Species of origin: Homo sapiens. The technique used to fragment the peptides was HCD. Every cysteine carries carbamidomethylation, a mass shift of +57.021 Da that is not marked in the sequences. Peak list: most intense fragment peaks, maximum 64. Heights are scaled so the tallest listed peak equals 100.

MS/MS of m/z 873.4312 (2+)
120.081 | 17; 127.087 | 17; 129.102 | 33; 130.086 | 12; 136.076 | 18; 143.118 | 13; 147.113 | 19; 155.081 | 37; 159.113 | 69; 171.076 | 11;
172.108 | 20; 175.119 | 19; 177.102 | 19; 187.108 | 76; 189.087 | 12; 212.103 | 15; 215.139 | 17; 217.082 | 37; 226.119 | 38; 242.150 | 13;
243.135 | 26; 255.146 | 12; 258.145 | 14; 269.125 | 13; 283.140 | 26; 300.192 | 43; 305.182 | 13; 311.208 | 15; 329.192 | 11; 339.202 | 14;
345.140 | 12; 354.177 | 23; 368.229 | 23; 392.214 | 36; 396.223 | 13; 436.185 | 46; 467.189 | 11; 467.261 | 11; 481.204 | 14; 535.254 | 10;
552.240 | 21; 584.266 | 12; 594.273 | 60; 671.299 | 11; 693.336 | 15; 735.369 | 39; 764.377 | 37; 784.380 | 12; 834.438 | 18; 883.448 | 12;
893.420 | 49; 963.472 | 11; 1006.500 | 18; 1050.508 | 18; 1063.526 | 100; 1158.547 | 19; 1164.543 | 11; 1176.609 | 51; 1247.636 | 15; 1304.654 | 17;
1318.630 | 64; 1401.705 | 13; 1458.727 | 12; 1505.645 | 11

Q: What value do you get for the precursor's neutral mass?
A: Mass (neutral) 1744.848 Da, computed as (m/z − 1.00728) × 2.

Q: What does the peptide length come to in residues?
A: A total of 19 residues.

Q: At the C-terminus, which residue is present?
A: Lysine, written K.

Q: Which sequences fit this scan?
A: SEAGPGALGLEAVSDSGTK, probability 0.99

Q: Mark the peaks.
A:
y1-H2O+	129.102
y1-NH3+	130.086
y1+	147.113
a2+	189.087
GPG internal	212.103
b2+	217.082
AGP internal	226.119
GAL internal	242.150
AVS internal	258.145
AGPG internal	283.140
y3+	305.182
PGAL internal	339.202
b4+	345.140
y4+	392.214
PGALG internal	396.223
b6-H2O+	481.204
b7-H2O+	552.240
y6+	594.273
y7+	693.336
y8+	764.377
y9+	893.420
y10+	1006.500
y11+	1063.526
y12+	1176.609
y13+	1247.636

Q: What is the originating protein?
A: Filamin-B (FLNB, O75369), residues 1159 to 1177.

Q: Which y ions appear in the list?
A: y1, y3, y4, y6, y7, y8, y9, y10, y11, y12 and y13.